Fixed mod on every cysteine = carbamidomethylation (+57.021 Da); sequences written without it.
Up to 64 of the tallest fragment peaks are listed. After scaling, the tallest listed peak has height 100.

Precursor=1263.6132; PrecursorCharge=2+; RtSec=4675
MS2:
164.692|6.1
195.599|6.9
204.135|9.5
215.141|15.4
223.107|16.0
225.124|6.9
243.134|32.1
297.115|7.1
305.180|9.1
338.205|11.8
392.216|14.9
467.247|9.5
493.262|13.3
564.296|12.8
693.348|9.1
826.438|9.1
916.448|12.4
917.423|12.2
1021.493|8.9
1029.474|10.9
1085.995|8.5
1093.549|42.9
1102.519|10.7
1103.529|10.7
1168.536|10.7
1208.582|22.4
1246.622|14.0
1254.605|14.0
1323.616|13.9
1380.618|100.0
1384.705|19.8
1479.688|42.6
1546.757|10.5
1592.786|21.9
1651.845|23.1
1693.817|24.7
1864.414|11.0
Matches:
1) ELLESNFTLVGDDGTNKEATSTGK (prob. 0.99)
Modifications: none; Theoretical neutral mass: 2525.2133 Da; Matched intensity: 75%; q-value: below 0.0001; Source protein: PAT complex subunit CCDC47 (CCDC47, Q96A33)
Assignments: 204.135 -> y2, 215.141 -> a2, 225.124 -> b2-H2O, 243.134 -> b2, 305.180 -> y3, 338.205 -> b3-H2O, 392.216 -> y4, 467.247 -> b4-H2O, 493.262 -> y5, 564.296 -> y6, 693.348 -> y7, 916.448 -> b8-H2O, 917.423 -> b8-NH3, 1021.493 -> y20 2+, 1085.995 -> y21 2+, 1093.549 -> y11, 1102.519 -> b21-H2O 2+, 1208.582 -> y12, 1254.605 -> precursor-H2O 2+, 1323.616 -> y13, 1380.618 -> y14, 1479.688 -> y15, 1592.786 -> y16, 1693.817 -> y17

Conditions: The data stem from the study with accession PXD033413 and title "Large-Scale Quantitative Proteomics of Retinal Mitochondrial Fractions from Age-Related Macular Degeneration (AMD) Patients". This sample is of Homo sapiens origin. Protease used: trypsin. The peptides were measured on Orbitrap Fusion Lumos.